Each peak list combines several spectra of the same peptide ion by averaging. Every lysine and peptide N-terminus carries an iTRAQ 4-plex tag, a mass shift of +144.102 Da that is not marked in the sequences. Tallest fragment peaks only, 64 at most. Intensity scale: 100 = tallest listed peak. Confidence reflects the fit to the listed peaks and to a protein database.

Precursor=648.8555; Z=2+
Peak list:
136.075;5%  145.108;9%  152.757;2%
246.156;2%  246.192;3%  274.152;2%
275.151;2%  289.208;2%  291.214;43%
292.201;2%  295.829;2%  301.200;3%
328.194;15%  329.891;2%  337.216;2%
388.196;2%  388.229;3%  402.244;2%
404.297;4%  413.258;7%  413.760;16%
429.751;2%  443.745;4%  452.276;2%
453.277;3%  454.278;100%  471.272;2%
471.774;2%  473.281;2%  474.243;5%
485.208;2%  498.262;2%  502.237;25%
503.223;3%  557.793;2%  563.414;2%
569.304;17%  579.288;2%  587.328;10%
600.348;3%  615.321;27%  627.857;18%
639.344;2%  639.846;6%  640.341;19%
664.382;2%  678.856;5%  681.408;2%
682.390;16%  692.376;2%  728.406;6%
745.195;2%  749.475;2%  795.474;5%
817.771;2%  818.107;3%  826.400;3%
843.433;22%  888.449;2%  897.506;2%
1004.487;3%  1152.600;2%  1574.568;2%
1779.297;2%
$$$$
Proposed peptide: ENNLLDYK (prob. 0.99)
PTMs: only the fixed ones | Molecular formula: C52[13C]6H93N13[15N]2O18 | Calculated monoisotopic mass: 1295.6965 Da | Share of listed intensity explained: 68% | Residues the ladder does not order: none
Peak identities: 136.075 [immonium Y]; 145.108 [cleaved tag]; 246.156 [a1]; 274.152 [b1]; 291.214 [y1]; 388.196 [b2]; 454.278 [y2]; 474.243 [a3]; 485.208 [b3-NH3]; 502.237 [b3]; 569.304 [y3]; 587.328 [a4]; 615.321 [b4]; 639.846 [precursor-H2O^2]; 640.341 [precursor-NH3^2]; 664.382 [y4-H2O]; 682.390 [y4]; 728.406 [b5]; 795.474 [y5]; 826.400 [b6-NH3]; 843.433 [b6]

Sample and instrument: The biological material was derived from Plasmodium falciparum. Fragmentation method: HCD.